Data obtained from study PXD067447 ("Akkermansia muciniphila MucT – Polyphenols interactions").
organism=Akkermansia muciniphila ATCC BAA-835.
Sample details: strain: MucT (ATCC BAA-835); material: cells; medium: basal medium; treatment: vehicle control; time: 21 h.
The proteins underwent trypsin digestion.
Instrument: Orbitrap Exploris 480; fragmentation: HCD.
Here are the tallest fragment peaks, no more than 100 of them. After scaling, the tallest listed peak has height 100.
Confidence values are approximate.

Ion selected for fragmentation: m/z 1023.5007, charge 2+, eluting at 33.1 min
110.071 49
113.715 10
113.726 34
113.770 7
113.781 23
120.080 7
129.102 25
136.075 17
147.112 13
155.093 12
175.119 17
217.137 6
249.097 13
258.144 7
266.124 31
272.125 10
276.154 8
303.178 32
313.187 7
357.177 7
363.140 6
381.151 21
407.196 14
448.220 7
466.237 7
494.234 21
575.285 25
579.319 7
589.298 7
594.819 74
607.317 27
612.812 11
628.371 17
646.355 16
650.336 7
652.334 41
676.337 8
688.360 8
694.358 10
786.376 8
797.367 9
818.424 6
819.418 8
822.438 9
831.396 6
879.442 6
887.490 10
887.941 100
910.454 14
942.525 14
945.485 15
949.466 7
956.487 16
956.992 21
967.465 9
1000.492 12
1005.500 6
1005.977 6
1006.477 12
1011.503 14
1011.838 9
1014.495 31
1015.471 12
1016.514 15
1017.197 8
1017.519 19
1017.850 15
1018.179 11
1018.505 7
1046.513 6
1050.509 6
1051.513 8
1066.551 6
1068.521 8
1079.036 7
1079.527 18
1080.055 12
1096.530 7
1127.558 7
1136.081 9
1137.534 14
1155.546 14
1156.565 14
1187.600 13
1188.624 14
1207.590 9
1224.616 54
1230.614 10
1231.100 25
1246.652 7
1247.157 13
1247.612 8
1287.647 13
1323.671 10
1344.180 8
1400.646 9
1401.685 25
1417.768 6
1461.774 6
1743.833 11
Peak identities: y1 +R (175.119); y2 +Q (303.178); y5 +TLE (646.355); y10 (1188.624); y10^2+ (594.819); y11^2+ +D (652.334); y14^2+ +GWD (831.396); y15^2+ +L (887.941); b3 +GVD (272.125); b13 (1400.646); b16 +TLE (1743.833); a2 (129.102); parent-H2O^2+ (1014.495)
Possible peptides:
* GVDLGWDDSRGLETLEQR, probability 0.90
Modifications: none
Molecular formula: C86H136N26O32
Calculated monoisotopic mass: 2044.9814 Da
Precursor mass error: +2.7 ppm
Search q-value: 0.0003
Organism: Akkermansia muciniphila
Order not fixed by the main ion series: G1-D3, G5-D7, S9-E13, T14-E16